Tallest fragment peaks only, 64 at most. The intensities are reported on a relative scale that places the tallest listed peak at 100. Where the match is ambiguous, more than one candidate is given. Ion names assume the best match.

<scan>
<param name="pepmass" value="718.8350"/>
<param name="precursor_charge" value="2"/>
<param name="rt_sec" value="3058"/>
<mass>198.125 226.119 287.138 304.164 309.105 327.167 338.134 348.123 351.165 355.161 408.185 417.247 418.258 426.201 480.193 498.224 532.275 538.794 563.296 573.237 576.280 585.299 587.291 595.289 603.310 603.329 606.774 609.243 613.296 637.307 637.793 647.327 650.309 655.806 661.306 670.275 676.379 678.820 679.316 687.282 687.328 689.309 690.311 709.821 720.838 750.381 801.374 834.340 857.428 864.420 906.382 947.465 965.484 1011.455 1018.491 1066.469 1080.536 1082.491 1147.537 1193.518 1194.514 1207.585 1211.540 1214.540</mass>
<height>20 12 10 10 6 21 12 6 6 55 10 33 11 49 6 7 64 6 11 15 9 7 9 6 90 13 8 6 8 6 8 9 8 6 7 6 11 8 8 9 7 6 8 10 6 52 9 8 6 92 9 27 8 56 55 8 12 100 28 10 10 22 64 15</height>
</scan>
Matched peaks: y2+ +ER 304.164; y3+ +I 417.247; y4+ +D 532.275; y5+ +A 603.310; y6+ +F 750.381; y7+ +N 864.420; b5+ 573.237; b6+ +N 687.282; b7+ +F 834.340; y2-NH3+ 287.138; y5-H2O+ 585.299; prec-H2O++ 709.821
Sequence: [Formyl]-NVEAMNFADIER (prob. 0.60); alternatively something else (prob. 0.40)
Precursor neutral mass: 1435.655 Da

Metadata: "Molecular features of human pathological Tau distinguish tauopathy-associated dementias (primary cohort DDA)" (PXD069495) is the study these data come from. The sample was prepared from Homo sapiens. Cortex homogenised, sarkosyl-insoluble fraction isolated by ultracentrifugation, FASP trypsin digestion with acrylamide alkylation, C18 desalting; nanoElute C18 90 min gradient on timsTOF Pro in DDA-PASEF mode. Experimental condition: material: cerebral cortex; clinical group: chronic traumatic encephalopathy; extract: sarkosyl-insoluble fraction. The enzyme used for digestion was trypsin. The instrument used was timsTOF Pro.